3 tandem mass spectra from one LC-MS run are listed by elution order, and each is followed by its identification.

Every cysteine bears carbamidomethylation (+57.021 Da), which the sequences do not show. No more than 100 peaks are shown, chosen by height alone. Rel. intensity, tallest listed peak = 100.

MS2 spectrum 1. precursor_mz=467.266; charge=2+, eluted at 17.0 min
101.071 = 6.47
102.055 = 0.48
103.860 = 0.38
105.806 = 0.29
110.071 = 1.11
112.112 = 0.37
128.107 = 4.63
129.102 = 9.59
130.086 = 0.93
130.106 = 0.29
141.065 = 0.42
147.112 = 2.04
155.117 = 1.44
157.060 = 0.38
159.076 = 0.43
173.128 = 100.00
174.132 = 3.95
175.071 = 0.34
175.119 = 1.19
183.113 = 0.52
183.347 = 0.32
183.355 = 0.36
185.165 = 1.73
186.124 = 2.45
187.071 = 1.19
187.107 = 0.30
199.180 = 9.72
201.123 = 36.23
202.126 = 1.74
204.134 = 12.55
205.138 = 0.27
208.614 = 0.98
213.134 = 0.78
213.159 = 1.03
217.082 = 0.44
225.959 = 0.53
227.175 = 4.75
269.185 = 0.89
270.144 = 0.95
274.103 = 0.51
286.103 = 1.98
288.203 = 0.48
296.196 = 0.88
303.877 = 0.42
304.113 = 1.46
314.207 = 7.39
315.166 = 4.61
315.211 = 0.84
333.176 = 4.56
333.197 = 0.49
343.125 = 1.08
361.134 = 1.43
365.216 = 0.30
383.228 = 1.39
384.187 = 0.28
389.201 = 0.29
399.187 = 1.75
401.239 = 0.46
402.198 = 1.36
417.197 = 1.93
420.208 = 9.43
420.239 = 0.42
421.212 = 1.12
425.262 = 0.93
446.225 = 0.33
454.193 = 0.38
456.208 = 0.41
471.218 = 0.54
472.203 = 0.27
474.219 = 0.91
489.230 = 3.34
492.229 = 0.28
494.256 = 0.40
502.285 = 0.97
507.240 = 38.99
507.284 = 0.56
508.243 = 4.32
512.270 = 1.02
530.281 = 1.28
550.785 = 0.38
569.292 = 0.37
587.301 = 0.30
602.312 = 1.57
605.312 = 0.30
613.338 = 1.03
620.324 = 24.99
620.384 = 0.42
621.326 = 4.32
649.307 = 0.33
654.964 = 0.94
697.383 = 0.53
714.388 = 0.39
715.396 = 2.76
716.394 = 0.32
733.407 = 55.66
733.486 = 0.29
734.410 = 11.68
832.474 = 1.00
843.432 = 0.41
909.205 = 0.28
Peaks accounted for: [(147.112, "y1"), (204.134, "y2"), (333.176, "y3"), (420.208, "y4"), (507.240, "y5"), (620.324, "y6"), (733.407, "y7"), (832.474, "y8"), (201.123, "b2"), (314.207, "b3"), (129.102, "y1-H2O"), (130.086, "y1-NH3"), (186.124, "y2-H2O"), (187.107, "y2-NH3"), (315.166, "y3-H2O"), (402.198, "y4-H2O"), (489.230, "y5-H2O"), (602.312, "y6-H2O"), (715.396, "y7-H2O"), (183.113, "b2-H2O"), (296.196, "b3-H2O"), (173.128, "a2"), (157.060, "int(SS-H2O)"), (159.076, "int(EG-CO)"), (175.071, "int(SS)"), (185.165, "int(VL-CO)"), (187.071, "int(EG)"), (199.180, "int(LI-CO)"), (213.159, "int(VL)"), (217.082, "int(SE)"), (227.175, "int(LI)"), (274.103, "int(SEG)"), (286.103, "int(SSE-H2O)"), (304.113, "int(SSE)"), (361.134, "int(SSEG)"), (401.239, "int(LISS)"), (417.197, "int(ISSE)"), (102.055, "imm. E"), (130.106, "y1-H2O isotope"), (174.132, "a2 isotope"), (202.126, "b2 isotope"), (205.138, "y2 isotope"), (315.211, "b3 isotope"), (421.212, "y4 isotope"), (508.243, "y5 isotope"), (621.326, "y6 isotope"), (716.394, "y7-H2O isotope"), (734.410, "y7 isotope")]
Top candidate: TVLISSEGK (prob. 0.99)
Mods: none; Molecular formula: C40H72N10O15; Calculated mass: 932.5179 Da; Share of listed intensity explained: 90%

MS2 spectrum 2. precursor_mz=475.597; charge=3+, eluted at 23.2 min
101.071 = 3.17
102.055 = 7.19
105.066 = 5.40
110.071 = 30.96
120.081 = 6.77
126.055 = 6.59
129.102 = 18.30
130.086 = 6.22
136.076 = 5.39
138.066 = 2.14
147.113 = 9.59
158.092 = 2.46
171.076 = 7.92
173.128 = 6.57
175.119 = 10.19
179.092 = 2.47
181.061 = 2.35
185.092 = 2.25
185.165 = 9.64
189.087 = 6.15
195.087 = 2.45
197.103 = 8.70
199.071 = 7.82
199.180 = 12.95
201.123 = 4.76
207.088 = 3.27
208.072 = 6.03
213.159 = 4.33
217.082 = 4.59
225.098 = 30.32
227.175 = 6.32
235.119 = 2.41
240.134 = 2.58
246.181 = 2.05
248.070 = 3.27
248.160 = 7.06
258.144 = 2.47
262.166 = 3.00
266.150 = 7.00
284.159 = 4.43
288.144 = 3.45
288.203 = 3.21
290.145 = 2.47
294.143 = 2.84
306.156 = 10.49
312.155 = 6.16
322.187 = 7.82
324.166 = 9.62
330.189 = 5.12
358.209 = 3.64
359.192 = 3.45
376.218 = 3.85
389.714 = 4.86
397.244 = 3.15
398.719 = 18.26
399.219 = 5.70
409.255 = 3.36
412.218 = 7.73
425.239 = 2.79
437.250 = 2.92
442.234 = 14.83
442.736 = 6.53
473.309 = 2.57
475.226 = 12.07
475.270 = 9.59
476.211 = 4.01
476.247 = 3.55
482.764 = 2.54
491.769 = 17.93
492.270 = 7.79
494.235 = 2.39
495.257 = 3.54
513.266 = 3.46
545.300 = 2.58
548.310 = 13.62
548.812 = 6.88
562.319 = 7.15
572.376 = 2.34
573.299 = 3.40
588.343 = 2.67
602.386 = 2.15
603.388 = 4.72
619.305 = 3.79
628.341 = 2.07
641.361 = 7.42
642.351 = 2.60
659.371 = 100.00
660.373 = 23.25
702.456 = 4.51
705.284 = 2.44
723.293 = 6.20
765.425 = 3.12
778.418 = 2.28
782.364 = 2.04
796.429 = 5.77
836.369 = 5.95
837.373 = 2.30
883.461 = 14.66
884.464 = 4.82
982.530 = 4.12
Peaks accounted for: [(147.113, "y1"), (248.160, "y2"), (376.218, "y3"), (562.319, "y5"), (659.371, "y6"), (330.189, "y6++"), (796.429, "y7"), (398.719, "y7++"), (883.461, "y8"), (442.234, "y8++"), (982.530, "y9"), (491.769, "y9++"), (548.310, "y10++"), (217.082, "b2"), (129.102, "y1-H2O"), (130.086, "y1-NH3"), (358.209, "y3-H2O"), (359.192, "y3-NH3"), (641.361, "y6-H2O"), (642.351, "y6-NH3"), (778.418, "y7-H2O"), (389.714, "y7-H2O++"), (482.764, "y9-H2O++"), (199.071, "b2-H2O"), (312.155, "b3-H2O"), (425.239, "b4-H2O"), (102.055, "a1"), (189.087, "a2"), (173.128, "int(SL-CO)"), (185.092, "int(PS)"), (185.165, "int(LV-CO)"), (197.103, "int(SH-CO)"), (199.180, "int(LL-CO)"), (201.123, "int(SL)"), (207.088, "int(SH-H2O)"), (213.159, "int(LV)"), (225.098, "int(SH)"), (227.175, "int(LL)"), (235.119, "int(HP)"), (266.150, "int(PSV-H2O)"), (284.159, "int(PSV)"), (306.156, "int(VSH-H2O)"), (324.166, "int(VSH)"), (412.218, "int(PSVQ)"), (437.250, "int(LVSH)"), (513.266, "int(PSVQT)"), (101.071, "imm. Q"), (110.071, "imm. H"), (399.219, "y7++ isotope"), (442.736, "y8++ isotope"), (492.270, "y9++ isotope"), (548.812, "y10++ isotope"), (660.373, "y6 isotope"), (884.464, "y8 isotope")]
Top candidate: ESLLVSHPSVQTK (prob. 0.99)
Mods: none; Molecular formula: C62H105N17O21; Calculated mass: 1423.7671 Da; Share of listed intensity explained: 74%

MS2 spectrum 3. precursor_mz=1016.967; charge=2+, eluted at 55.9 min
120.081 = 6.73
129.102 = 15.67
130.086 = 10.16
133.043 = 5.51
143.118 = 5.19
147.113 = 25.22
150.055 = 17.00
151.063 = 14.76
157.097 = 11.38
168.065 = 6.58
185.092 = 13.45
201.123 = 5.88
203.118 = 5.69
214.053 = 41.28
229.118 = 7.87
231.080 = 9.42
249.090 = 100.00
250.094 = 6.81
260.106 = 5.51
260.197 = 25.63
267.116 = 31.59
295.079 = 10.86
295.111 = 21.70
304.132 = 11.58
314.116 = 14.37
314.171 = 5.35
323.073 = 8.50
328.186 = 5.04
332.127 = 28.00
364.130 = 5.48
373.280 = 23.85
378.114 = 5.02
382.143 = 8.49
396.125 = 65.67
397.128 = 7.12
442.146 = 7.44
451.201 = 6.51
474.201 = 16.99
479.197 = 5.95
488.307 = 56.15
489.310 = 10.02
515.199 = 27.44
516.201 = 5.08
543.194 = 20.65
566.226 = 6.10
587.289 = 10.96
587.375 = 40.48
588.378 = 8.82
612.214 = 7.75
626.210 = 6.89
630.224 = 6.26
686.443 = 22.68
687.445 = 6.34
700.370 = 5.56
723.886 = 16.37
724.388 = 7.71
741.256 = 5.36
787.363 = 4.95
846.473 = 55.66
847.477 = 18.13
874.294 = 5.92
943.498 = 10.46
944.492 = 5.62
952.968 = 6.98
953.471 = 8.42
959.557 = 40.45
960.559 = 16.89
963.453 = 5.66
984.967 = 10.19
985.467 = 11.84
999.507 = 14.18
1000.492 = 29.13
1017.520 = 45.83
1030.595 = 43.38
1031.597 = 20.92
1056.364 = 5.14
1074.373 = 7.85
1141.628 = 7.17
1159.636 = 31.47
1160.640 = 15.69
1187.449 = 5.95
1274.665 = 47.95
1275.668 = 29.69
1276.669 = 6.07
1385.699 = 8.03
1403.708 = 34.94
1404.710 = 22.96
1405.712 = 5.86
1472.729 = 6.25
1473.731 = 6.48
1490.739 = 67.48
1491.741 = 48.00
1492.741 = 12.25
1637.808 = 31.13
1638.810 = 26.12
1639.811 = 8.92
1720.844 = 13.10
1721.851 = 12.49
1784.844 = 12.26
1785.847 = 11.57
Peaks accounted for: [(147.113, "y1"), (260.197, "y2"), (373.280, "y3"), (488.307, "y4"), (587.375, "y5"), (686.443, "y6"), (846.473, "y7"), (959.557, "y8"), (1030.595, "y9"), (1159.636, "y10"), (1274.665, "y11"), (1403.708, "y12"), (1490.739, "y13"), (1637.808, "y14"), (1784.844, "y15"), (249.090, "b2"), (396.125, "b3"), (543.194, "b4"), (630.224, "b5"), (874.294, "b7"), (1074.373, "b9"), (1187.449, "b10"), (129.102, "y1-H2O"), (130.086, "y1-NH3"), (1141.628, "y10-H2O"), (1385.699, "y12-H2O"), (1472.729, "y13-H2O"), (1720.844, "y15-CH4SO"), (185.092, "b2-CH4SO"), (231.080, "b2-H2O"), (332.127, "b3-CH4SO"), (378.114, "b3-H2O"), (479.197, "b4-CH4SO"), (566.226, "b5-CH4SO"), (612.214, "b5-H2O"), (741.256, "b6-H2O"), (1056.364, "b9-H2O"), (515.199, "a4"), (984.967, "parent-CH4SO++"), (201.123, "int(DL-CO)"), (229.118, "int(DL)"), (260.106, "int(CV)"), (267.116, "int(M[Oxidation]F-CO)"), (295.079, "int(M[Oxidation]M[Oxidation])"), (295.111, "int(M[Oxidation]F)"), (314.171, "int(EAL)"), (328.186, "int(VDL)"), (364.130, "int(M[Oxidation]FS-H2O)"), (382.143, "int(M[Oxidation]FS)"), (442.146, "int(M[Oxidation]M[Oxidation]F)"), (474.201, "int(EALC)"), (120.081, "imm. F"), (133.043, "imm. C(cam)"), (250.094, "b2 isotope"), (397.128, "b3 isotope"), (489.310, "y4 isotope"), (516.201, "a4 isotope"), (588.378, "y5 isotope"), (687.445, "y6 isotope"), (847.477, "y7 isotope"), (960.559, "y8 isotope"), (985.467, "parent-CH4SO++ isotope"), (1031.597, "y9 isotope"), (1160.640, "y10 isotope"), (1275.668, "y11 isotope"), (1276.669, "y11 2nd isotope"), (1404.710, "y12 isotope"), (1405.712, "y12 2nd isotope"), (1473.731, "y13-H2O isotope"), (1491.741, "y13 isotope"), (1492.741, "y13 2nd isotope"), (1638.810, "y14 isotope"), (1639.811, "y14 2nd isotope"), (1721.851, "y15-CH4SO isotope"), (1785.847, "y15 isotope")]
Top candidate: TM[Oxidation]M[Oxidation]FSEDEALCVVDLLK (prob. 0.99)
Mods: oxidation on M2 and oxidation on M3; Molecular formula: C86H141N19O31S3; Calculated mass: 2031.9203 Da; Share of listed intensity explained: 82%

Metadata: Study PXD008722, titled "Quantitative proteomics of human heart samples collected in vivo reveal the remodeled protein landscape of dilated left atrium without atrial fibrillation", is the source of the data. Species sampled: Homo sapiens. Sample conditions: material: right atrium biopsy; clinical group: mitral valve regurgitation; fraction: 10. Proteins were digested with trypsin. Fragmentation was carried out by HCD, with Q Exactive as the instrument.